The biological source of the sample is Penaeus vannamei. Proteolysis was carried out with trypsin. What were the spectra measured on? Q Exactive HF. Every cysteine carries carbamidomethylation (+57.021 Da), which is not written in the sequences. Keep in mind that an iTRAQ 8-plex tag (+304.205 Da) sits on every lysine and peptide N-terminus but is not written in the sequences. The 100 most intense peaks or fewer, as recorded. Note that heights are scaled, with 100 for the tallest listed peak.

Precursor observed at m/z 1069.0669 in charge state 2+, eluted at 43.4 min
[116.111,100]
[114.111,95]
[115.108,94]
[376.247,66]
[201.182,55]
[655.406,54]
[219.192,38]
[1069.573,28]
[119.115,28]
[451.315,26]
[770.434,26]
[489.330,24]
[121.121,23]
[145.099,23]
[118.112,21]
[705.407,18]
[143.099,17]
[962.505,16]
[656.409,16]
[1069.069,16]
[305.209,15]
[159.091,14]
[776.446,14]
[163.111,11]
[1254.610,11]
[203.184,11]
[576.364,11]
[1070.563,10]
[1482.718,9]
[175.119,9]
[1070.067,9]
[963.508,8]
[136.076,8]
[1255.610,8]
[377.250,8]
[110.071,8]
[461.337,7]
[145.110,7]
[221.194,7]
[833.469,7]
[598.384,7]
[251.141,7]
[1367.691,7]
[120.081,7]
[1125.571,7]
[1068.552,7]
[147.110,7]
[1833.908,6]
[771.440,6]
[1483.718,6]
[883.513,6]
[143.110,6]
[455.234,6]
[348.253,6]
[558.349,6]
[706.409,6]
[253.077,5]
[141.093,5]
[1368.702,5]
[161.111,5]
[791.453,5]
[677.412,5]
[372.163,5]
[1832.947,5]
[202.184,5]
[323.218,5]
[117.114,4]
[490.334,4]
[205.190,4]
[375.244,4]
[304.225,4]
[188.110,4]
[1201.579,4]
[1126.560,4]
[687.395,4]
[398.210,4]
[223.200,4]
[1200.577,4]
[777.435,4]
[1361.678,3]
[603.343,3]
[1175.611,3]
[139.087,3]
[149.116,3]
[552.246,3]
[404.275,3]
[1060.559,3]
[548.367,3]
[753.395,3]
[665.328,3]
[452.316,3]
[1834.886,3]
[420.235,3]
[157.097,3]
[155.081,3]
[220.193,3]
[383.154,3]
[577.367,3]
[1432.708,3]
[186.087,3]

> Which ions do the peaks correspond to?
451.315 (y1 +K) | 598.384 (y2 +F) | 655.406 (y3 +G) | 770.434 (y4 +N[Deamidated]) | 883.513 (y5 +L) | 1175.611 (y7 +YE) | 1361.678 (y9 +GE) | 1432.708 (y10 +A) | 376.247 (b1 +A) | 489.330 (b2 +L) | 576.364 (b3 +S) | 705.407 (b4 +E) | 776.446 (b5 +A) | 833.469 (b6 +G) | 962.505 (b7 +E) | 1125.571 (b8 +Y) | 1254.610 (b9 +E) | 1367.691 (b10 +L) | 1482.718 (b11 +N[Deamidated]) | 753.395 (y4-NH3) | 558.349 (b3-H2O) | 687.395 (b4-H2O) | 348.253 (a1) | 461.337 (a2) | 548.367 (a3) | 677.412 (a4) | 1069.069 (parent++) | 136.076 (imm(Y)) | 305.209 (whole tag) | 114.111 (reporter ion) | 115.108 (reporter ion) | 116.111 (reporter ion) | 117.114 (reporter ion) | 118.112 (reporter ion) | 119.115 (reporter ion) | 121.121 (reporter ion) | 377.250 (b1 isotope) | 452.316 (y1 isotope) | 490.334 (b2 isotope) | 577.367 (b3 isotope) | 656.409 (y3 isotope) | 706.409 (b4 isotope) | 771.440 (y4 isotope) | 963.508 (b7 isotope) | 1069.573 (parent++ isotope) | 1070.067 (parent++ 2nd isotope) | 1070.563 (parent++ 3rd isotope) | 1255.610 (b9 isotope) | 1368.702 (b10 isotope) | 1483.718 (b11 isotope)

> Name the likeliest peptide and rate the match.
ALSEAGEYELN[Deamidated]GFK
Posterior probability: 0.99
Runners-up: -